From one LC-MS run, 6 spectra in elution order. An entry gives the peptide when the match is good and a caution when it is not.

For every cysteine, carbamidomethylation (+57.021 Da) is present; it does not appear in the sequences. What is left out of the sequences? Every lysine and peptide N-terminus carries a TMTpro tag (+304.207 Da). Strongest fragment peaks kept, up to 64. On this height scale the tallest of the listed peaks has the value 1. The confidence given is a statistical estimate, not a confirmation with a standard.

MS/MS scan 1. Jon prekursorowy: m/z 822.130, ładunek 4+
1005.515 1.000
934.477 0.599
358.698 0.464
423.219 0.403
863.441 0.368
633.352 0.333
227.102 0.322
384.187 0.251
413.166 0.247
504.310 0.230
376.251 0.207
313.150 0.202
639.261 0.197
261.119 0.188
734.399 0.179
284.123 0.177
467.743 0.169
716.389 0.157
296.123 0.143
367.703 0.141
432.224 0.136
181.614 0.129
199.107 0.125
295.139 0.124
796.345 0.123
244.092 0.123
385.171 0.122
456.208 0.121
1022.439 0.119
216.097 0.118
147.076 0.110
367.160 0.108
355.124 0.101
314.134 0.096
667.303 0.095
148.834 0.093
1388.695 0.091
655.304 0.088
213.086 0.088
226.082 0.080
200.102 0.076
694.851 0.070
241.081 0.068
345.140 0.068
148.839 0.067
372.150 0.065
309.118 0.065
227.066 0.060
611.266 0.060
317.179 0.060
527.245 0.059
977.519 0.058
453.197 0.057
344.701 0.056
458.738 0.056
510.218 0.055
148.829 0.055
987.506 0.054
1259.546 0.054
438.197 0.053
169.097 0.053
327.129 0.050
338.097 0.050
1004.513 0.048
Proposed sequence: AQETEAAPSQAPADEPEPESAAAQSQENQ (prob. 90%)
Assigned peaks:
1005.515 1.000 (b7)
934.477 0.599 (b6)
358.698 0.464 (n/a)
423.219 0.403 (n/a)
863.441 0.368 (b5)
633.352 0.333 (b3)
227.102 0.322 (n/a)
384.187 0.251 (int(APSQ))
413.166 0.247 (int(PADE))
504.310 0.230 (b2)
376.251 0.207 (b1)
313.150 0.202 (int(PSQ))
639.261 0.197 (int(PADEPE))
261.119 0.188 (y2)
734.399 0.179 (b4)
284.123 0.177 (int(PAD))
467.743 0.169 (n/a)
716.389 0.157 (b4-H2O)
296.123 0.143 (int(PES-H2O))
367.703 0.141 (n/a)
432.224 0.136 (n/a)
181.614 0.129 (n/a)
199.107 0.125 (n/a)
295.139 0.124 (int(PSQ-H2O))
796.345 0.123 (n/a)
244.092 0.123 (y2-NH3)
385.171 0.122 (int(PESA))
456.208 0.121 (int(PESAA))
1022.439 0.119 (n/a)
216.097 0.118 (n/a)
147.076 0.110 (y1)
367.160 0.108 (n/a)
355.124 0.101 (n/a)
314.134 0.096 (int(PES))
667.303 0.095 (n/a)
148.834 0.093 (n/a)
1388.695 0.091 (b11)
655.304 0.088 (n/a)
213.086 0.088 (n/a)
226.082 0.080 (n/a)
200.102 0.076 (n/a)
694.851 0.070 (n/a)
241.081 0.068 (n/a)
345.140 0.068 (int(SQE))
148.839 0.067 (n/a)
372.150 0.065 (y3-H2O)
309.118 0.065 (n/a)
227.066 0.060 (n/a)
611.266 0.060 (int(PEPESA))
317.179 0.060 (n/a)
527.245 0.059 (int(PESAAA))
977.519 0.058 (a7)
453.197 0.057 (int(EPEP))
344.701 0.056 (n/a)
458.738 0.056 (n/a)
510.218 0.055 (int(PADEP))
148.829 0.055 (n/a)
987.506 0.054 (b7-H2O)
1259.546 0.054 (y12)
438.197 0.053 (n/a)
169.097 0.053 (n/a)
327.129 0.050 (int(SQE-H2O))
338.097 0.050 (n/a)
1004.513 0.048 (n/a)

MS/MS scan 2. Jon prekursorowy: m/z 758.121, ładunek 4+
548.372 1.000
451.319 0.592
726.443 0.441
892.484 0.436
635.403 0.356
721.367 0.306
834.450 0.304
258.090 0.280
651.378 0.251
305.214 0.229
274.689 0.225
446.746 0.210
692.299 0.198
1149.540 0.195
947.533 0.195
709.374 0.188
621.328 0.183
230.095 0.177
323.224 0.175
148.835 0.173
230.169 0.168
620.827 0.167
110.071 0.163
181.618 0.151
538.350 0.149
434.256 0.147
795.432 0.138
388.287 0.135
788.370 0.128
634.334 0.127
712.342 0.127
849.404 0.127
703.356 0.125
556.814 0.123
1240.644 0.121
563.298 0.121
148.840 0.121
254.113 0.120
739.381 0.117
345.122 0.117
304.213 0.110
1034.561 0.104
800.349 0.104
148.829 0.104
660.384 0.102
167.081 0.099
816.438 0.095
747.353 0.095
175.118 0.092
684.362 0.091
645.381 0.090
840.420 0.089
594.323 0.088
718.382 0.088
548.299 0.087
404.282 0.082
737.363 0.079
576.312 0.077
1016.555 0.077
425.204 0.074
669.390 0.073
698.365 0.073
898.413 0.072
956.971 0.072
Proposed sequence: EEASLLSHS(ph)PGTSNQSQPCSPK (prob. 90%)
Assigned peaks:
548.372 1.000 (y2)
451.319 0.592 (y1)
726.443 0.441 (n/a)
892.484 0.436 (y5)
635.403 0.356 (y3)
721.367 0.306 (b4)
834.450 0.304 (b5)
258.090 0.280 (int(PC))
651.378 0.251 (n/a)
305.214 0.229 (whole tag)
274.689 0.225 (y2^2)
446.746 0.210 (y5^2)
692.299 0.198 (n/a)
1149.540 0.195 (n/a)
947.533 0.195 (b6)
709.374 0.188 (n/a)
621.328 0.183 (b9-H3PO4^2 iso1)
230.095 0.177 (int(PC-CO))
323.224 0.175 (n/a)
148.835 0.173 (n/a)
230.169 0.168 (n/a)
620.827 0.167 (b9-H3PO4^2)
110.071 0.163 (immonium H)
181.618 0.151 (n/a)
538.350 0.149 (n/a)
434.256 0.147 (b1)
795.432 0.138 (y4)
388.287 0.135 (n/a)
788.370 0.128 (b12-H2O^2)
634.334 0.127 (b3)
712.342 0.127 (n/a)
849.404 0.127 (n/a)
703.356 0.125 (b4-H2O)
556.814 0.123 (n/a)
1240.644 0.121 (b9-H3PO4)
563.298 0.121 (b2)
148.840 0.121 (n/a)
254.113 0.120 (n/a)
739.381 0.117 (n/a)
345.122 0.117 (int(PCS))
304.213 0.110 (n/a)
1034.561 0.104 (b7)
800.349 0.104 (n/a)
148.829 0.104 (n/a)
660.384 0.102 (n/a)
167.081 0.099 (n/a)
816.438 0.095 (b5-H2O)
747.353 0.095 (n/a)
175.118 0.092 (n/a)
684.362 0.091 (n/a)
645.381 0.090 (n/a)
840.420 0.089 (n/a)
594.323 0.088 (n/a)
718.382 0.088 (n/a)
548.299 0.087 (n/a)
404.282 0.082 (n/a)
737.363 0.079 (n/a)
576.312 0.077 (n/a)
1016.555 0.077 (b7-H2O)
425.204 0.074 (n/a)
669.390 0.073 (n/a)
698.365 0.073 (n/a)
898.413 0.072 (n/a)
956.971 0.072 (n/a)

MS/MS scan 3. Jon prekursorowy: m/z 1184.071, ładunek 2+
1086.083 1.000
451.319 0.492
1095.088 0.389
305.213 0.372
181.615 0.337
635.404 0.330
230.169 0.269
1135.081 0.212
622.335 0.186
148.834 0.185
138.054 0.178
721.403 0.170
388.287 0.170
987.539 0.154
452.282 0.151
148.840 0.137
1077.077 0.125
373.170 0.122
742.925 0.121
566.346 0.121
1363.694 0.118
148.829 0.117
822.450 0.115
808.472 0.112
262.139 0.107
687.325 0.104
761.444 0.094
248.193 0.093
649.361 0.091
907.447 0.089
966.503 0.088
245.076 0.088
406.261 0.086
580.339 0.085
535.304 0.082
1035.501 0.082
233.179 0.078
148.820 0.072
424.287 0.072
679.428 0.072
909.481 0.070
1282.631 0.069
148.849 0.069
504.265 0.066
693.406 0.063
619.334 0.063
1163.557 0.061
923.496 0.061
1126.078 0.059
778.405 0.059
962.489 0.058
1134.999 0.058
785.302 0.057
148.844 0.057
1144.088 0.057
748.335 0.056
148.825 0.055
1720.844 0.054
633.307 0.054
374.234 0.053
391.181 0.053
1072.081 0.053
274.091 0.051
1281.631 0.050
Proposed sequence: TESVTSGPMSPEGS(ph)PSK via the M+1 peak (prob. 90%)
Assigned peaks:
1086.083 1.000 (n/a)
451.319 0.492 (y1)
1095.088 0.389 (n/a)
305.213 0.372 (whole tag)
181.615 0.337 (n/a)
635.404 0.330 (y3)
230.169 0.269 (n/a)
1135.081 0.212 (n/a)
622.335 0.186 (b3)
148.834 0.185 (n/a)
138.054 0.178 (n/a)
721.403 0.170 (b4)
388.287 0.170 (n/a)
987.539 0.154 (y7-H3PO4)
452.282 0.151 (n/a)
148.840 0.137 (n/a)
1077.077 0.125 (n/a)
373.170 0.122 (n/a)
742.925 0.121 (n/a)
566.346 0.121 (n/a)
1363.694 0.118 (n/a)
148.829 0.117 (n/a)
822.450 0.115 (b5)
808.472 0.112 (n/a)
262.139 0.107 (n/a)
687.325 0.104 (n/a)
761.444 0.094 (y5-H3PO4)
248.193 0.093 (n/a)
649.361 0.091 (n/a)
907.447 0.089 (n/a)
966.503 0.088 (b7)
245.076 0.088 (n/a)
406.261 0.086 (b1)
580.339 0.085 (n/a)
535.304 0.082 (b2)
1035.501 0.082 (n/a)
233.179 0.078 (n/a)
148.820 0.072 (n/a)
424.287 0.072 (n/a)
679.428 0.072 (n/a)
909.481 0.070 (b6)
1282.631 0.069 (b10 iso1)
148.849 0.069 (n/a)
504.265 0.066 (n/a)
693.406 0.063 (a4)
619.334 0.063 (n/a)
1163.557 0.061 (n/a)
923.496 0.061 (n/a)
1126.078 0.059 (n/a)
778.405 0.059 (n/a)
962.489 0.058 (n/a)
1134.999 0.058 (n/a)
785.302 0.057 (n/a)
148.844 0.057 (n/a)
1144.088 0.057 (n/a)
748.335 0.056 (n/a)
148.825 0.055 (n/a)
1720.844 0.054 (n/a)
633.307 0.054 (n/a)
374.234 0.053 (n/a)
391.181 0.053 (n/a)
1072.081 0.053 (n/a)
274.091 0.051 (n/a)
1281.631 0.050 (b10)

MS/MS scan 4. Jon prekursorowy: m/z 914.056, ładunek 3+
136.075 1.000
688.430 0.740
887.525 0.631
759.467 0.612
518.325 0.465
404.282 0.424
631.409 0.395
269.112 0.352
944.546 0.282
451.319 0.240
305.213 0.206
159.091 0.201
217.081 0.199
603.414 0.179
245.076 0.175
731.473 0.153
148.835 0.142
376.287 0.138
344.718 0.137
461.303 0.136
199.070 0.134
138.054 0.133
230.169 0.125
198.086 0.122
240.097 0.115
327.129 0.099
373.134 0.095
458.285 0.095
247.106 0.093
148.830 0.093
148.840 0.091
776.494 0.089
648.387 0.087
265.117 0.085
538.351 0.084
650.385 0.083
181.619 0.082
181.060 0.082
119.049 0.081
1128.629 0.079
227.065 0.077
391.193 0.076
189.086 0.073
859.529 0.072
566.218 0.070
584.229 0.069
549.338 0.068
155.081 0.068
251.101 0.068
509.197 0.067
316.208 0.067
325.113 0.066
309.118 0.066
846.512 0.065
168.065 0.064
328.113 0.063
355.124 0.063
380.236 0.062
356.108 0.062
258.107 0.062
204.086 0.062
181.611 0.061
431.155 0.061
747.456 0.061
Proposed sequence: VGGLGAQGPSGSSEWEDEQS(ph)EYS (prob. 40%) / VGGLGAQGPSGS(ph)SEWEDEQSEYS (prob. 30%) / VGGLGAQGPSGSS(ph)EWEDEQSEYS (prob. 20%) / other (prob. 10%)
The peaks do not settle the modification site.
Assigned peaks, assuming the first:
136.075 1.000 (immonium Y)
688.430 0.740 (b5)
887.525 0.631 (b7)
759.467 0.612 (b6)
518.325 0.465 (b3)
404.282 0.424 (b1)
631.409 0.395 (b4)
269.112 0.352 (y2)
944.546 0.282 (b8)
451.319 0.240 (n/a)
305.213 0.206 (whole tag)
159.091 0.201 (immonium W)
217.081 0.199 (int(SE))
603.414 0.179 (a4)
245.076 0.175 (int(ED))
731.473 0.153 (a6)
148.835 0.142 (n/a)
376.287 0.138 (a1)
344.718 0.137 (n/a)
461.303 0.136 (b2)
199.070 0.134 (int(SE-H2O))
138.054 0.133 (n/a)
230.169 0.125 (n/a)
198.086 0.122 (n/a)
240.097 0.115 (int(EQ-H2O))
327.129 0.099 (n/a)
373.134 0.095 (int(DEQ))
458.285 0.095 (n/a)
247.106 0.093 (n/a)
148.830 0.093 (n/a)
148.840 0.091 (n/a)
776.494 0.089 (n/a)
648.387 0.087 (n/a)
265.117 0.085 (n/a)
538.351 0.084 (n/a)
650.385 0.083 (n/a)
181.619 0.082 (n/a)
181.060 0.082 (n/a)
119.049 0.081 (n/a)
1128.629 0.079 (b10)
227.065 0.077 (int(ED-H2O))
391.193 0.076 (n/a)
189.086 0.073 (int(SE-CO))
859.529 0.072 (a7)
566.218 0.070 (n/a)
584.229 0.069 (n/a)
549.338 0.068 (n/a)
155.081 0.068 (int(GP))
251.101 0.068 (y2-H2O)
509.197 0.067 (n/a)
316.208 0.067 (n/a)
325.113 0.066 (n/a)
309.118 0.066 (n/a)
846.512 0.065 (n/a)
168.065 0.064 (n/a)
328.113 0.063 (n/a)
355.124 0.063 (int(DEQ-H2O))
380.236 0.062 (n/a)
356.108 0.062 (n/a)
258.107 0.062 (int(EQ))
204.086 0.062 (n/a)
181.611 0.061 (n/a)
431.155 0.061 (int(WED))
747.456 0.061 (n/a)

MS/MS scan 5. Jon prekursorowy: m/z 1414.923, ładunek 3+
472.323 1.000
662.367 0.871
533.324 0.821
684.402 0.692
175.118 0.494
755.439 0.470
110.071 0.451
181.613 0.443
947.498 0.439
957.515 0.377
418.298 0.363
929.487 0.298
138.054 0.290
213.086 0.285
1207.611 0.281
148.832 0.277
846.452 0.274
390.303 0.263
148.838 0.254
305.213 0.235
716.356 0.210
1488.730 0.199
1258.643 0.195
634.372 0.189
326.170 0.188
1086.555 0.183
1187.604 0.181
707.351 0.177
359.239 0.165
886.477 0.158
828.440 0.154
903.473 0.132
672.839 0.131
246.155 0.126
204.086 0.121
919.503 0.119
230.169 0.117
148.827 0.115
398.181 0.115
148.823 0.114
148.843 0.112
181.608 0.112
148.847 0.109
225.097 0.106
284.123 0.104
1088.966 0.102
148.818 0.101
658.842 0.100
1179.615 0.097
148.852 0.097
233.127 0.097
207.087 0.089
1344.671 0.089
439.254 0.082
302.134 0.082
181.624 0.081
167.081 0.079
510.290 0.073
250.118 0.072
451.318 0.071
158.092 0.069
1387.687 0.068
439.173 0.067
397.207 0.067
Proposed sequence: IDEPSTPYHS(ph)M(ox)MGDDEDACSDTEATEAMAPDILAR via the M+1 peak (prob. 45%) / IDEPSTPYHSMM(ox)GDDEDACS(ph)DTEATEAMAPDILAR via the M+1 peak (prob. 30%) / IDEPSTPYHSM(ox)MGDDEDACS(ph)DTEATEAMAPDILAR via the M+1 peak (prob. 25%)
The peaks do not settle the modification site.
Assigned peaks, assuming the first:
472.323 1.000 (y4)
662.367 0.871 (b3)
533.324 0.821 (b2)
684.402 0.692 (y6)
175.118 0.494 (y1)
755.439 0.470 (y7)
110.071 0.451 (immonium H)
181.613 0.443 (n/a)
947.498 0.439 (b6)
957.515 0.377 (y9)
418.298 0.363 (b1)
929.487 0.298 (b6-H2O)
138.054 0.290 (n/a)
213.086 0.285 (int(PD))
1207.611 0.281 (b8)
148.832 0.277 (n/a)
846.452 0.274 (b5)
390.303 0.263 (a1)
148.838 0.254 (n/a)
305.213 0.235 (whole tag)
716.356 0.210 (n/a)
1488.730 0.199 (y14)
1258.643 0.195 (y12)
634.372 0.189 (a3)
326.170 0.188 (int(PDI))
1086.555 0.183 (y10)
1187.604 0.181 (y11)
707.351 0.177 (b10-H3PO4^2)
359.239 0.165 (y3)
886.477 0.158 (y8)
828.440 0.154 (b5-H2O)
903.473 0.132 (n/a)
672.839 0.131 (b9^2)
246.155 0.126 (y2)
204.086 0.121 (n/a)
919.503 0.119 (a6)
230.169 0.117 (n/a)
148.827 0.115 (n/a)
398.181 0.115 (int(PYH))
148.823 0.114 (n/a)
148.843 0.112 (n/a)
181.608 0.112 (n/a)
148.847 0.109 (n/a)
225.097 0.106 (n/a)
284.123 0.104 (int(APD))
1088.966 0.102 (n/a)
148.818 0.101 (n/a)
658.842 0.100 (n/a)
1179.615 0.097 (a8)
148.852 0.097 (n/a)
233.127 0.097 (n/a)
207.087 0.089 (n/a)
1344.671 0.089 (b9)
439.254 0.082 (int(PDIL))
302.134 0.082 (int(TEA))
181.624 0.081 (n/a)
167.081 0.079 (n/a)
510.290 0.073 (int(PDILA))
250.118 0.072 (n/a)
451.318 0.071 (n/a)
158.092 0.069 (y1-NH3)
1387.687 0.068 (y13)
439.173 0.067 (n/a)
397.207 0.067 (int(APDI))

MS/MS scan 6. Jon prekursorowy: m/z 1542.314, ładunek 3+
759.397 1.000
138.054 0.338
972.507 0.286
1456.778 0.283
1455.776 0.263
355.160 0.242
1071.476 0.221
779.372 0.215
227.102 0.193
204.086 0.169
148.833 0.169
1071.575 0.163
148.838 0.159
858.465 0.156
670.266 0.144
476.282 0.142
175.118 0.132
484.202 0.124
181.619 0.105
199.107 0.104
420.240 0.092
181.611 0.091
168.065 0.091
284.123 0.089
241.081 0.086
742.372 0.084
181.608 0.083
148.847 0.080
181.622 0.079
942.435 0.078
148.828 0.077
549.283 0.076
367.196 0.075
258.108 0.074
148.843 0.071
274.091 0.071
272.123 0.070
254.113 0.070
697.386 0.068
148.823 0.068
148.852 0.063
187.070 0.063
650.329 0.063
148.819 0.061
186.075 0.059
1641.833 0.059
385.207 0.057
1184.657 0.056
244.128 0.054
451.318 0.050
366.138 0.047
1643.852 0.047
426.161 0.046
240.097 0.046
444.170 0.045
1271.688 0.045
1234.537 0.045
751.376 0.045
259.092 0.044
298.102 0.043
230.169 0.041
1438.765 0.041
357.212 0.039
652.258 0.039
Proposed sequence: DETEYEYS(ph)GS(ph)EEEEEEVPEQEGEPSSIVNVPGESTLR via the M+2 peak (prob. 85%) / other (prob. 15%)
Assigned peaks:
759.397 1.000 (y7)
138.054 0.338 (n/a)
972.507 0.286 (y9)
1456.778 0.283 (y14 iso1)
1455.776 0.263 (y14)
355.160 0.242 (int(PEQ))
1071.476 0.221 (b6)
779.372 0.215 (b4)
227.102 0.193 (int(PE))
204.086 0.169 (n/a)
148.833 0.169 (n/a)
1071.575 0.163 (y10)
148.838 0.159 (n/a)
858.465 0.156 (y8)
670.266 0.144 (int(PEQEGE))
476.282 0.142 (y4)
175.118 0.132 (y1)
484.202 0.124 (int(PEQE))
181.619 0.105 (n/a)
199.107 0.104 (int(PE-CO))
420.240 0.092 (b1)
181.611 0.091 (n/a)
168.065 0.091 (n/a)
284.123 0.089 (int(GEP))
241.081 0.086 (int(EE-H2O))
742.372 0.084 (y7-NH3)
181.608 0.083 (n/a)
148.847 0.080 (n/a)
181.622 0.079 (n/a)
942.435 0.078 (b5)
148.828 0.077 (n/a)
549.283 0.076 (b2)
367.196 0.075 (n/a)
258.108 0.074 (int(EQ))
148.843 0.071 (n/a)
274.091 0.071 (n/a)
272.123 0.070 (int(PSS))
254.113 0.070 (int(PSS-H2O))
697.386 0.068 (n/a)
148.823 0.068 (n/a)
148.852 0.063 (n/a)
187.070 0.063 (int(EG))
650.329 0.063 (b3)
148.819 0.061 (n/a)
186.075 0.059 (n/a)
1641.833 0.059 (y16)
385.207 0.057 (int(PSSI))
1184.657 0.056 (y11)
244.128 0.054 (n/a)
451.318 0.050 (n/a)
366.138 0.047 (n/a)
1643.852 0.047 (n/a)
426.161 0.046 (n/a)
240.097 0.046 (int(EQ-H2O))
444.170 0.045 (int(EQEG))
1271.688 0.045 (y12)
1234.537 0.045 (b7)
751.376 0.045 (a4)
259.092 0.044 (int(EE))
298.102 0.043 (n/a)
230.169 0.041 (n/a)
1438.765 0.041 (n/a)
357.212 0.039 (n/a)
652.258 0.039 (n/a)

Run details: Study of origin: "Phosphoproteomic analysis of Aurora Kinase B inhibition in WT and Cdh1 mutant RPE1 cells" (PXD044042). Sampled organism(s): Homo sapiens. enzyme=trypsin. MS/MS on Orbitrap Eclipse, fragmentation by HCD.